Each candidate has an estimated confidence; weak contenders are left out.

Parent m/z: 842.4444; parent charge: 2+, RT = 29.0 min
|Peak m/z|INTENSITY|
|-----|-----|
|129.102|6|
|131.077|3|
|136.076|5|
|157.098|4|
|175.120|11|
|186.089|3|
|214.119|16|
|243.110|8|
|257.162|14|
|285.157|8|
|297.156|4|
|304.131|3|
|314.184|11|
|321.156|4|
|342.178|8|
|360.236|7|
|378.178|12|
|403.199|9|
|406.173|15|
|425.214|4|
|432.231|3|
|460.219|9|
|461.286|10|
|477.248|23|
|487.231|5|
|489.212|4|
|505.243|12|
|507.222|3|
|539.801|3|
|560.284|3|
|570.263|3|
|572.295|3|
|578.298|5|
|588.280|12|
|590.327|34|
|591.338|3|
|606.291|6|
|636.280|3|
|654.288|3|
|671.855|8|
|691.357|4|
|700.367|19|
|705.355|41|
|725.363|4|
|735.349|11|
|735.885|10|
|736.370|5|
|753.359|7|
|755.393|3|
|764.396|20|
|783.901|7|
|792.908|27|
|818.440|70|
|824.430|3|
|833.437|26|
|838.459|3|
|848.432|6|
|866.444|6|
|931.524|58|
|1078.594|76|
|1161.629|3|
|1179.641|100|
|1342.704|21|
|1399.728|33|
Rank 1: VGGAGYTFILDETGKR (99%)
Elemental formula: C75H118N20O24 | Share of listed intensity explained: 88% | Source protein: Methyl-accepting chemotaxis protein (DVU_2738, Q727W6) | Protein positions: 226-241 | Organism: Nitratidesulfovibrio vulgaris | Neutral mass: 1682.874 Da | Residues whose order the peaks leave open: G14-K15
Marked peaks: 175.12: y1, 360.24: y3, 461.29: y4, 590.33: y5, 705.36: y6, 818.44: y7, 931.52: y8, 1078.59: y9, 539.80: y9^2, 1179.64: y10, 1342.70: y11, 671.86: y11^2, 1399.73: y12, 700.37: y12^2, 735.89: y13^2, 764.40: y14^2, 792.91: y15^2, 157.10: b2, 214.12: b3, 285.16: b4, 342.18: b5, 505.24: b6, 606.29: b7, 753.36: b8, 866.44: b9, 755.39: b15^2, 1161.63: y10-H2O, 691.36: y12-H2O^2, 783.90: y15-H2O^2, 487.23: b6-H2O, 588.28: b7-H2O, 735.35: b8-H2O, 848.43: b9-H2O, 129.10: a2, 257.16: a4, 314.18: a5, 477.25: a6, 578.30: a7, 725.36: a8, 833.44: parent-H2O^2, 186.09: internal GGA, 243.11: internal GGAG, 136.08: imm Y

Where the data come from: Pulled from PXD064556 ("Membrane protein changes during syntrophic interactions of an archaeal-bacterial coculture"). The study's record names Nitratidesulfovibrio vulgaris str. Hildenborough and Methanococcus maripaludis S2. Sample conditions: material: whole cells; medium: CCMA medium, anaerobic, 37 °C; time: stationary phase. Proteolysis was carried out with trypsin. Tandem mass spectra were obtained on Orbitrap Exploris 480 by means of HCD fragmentation.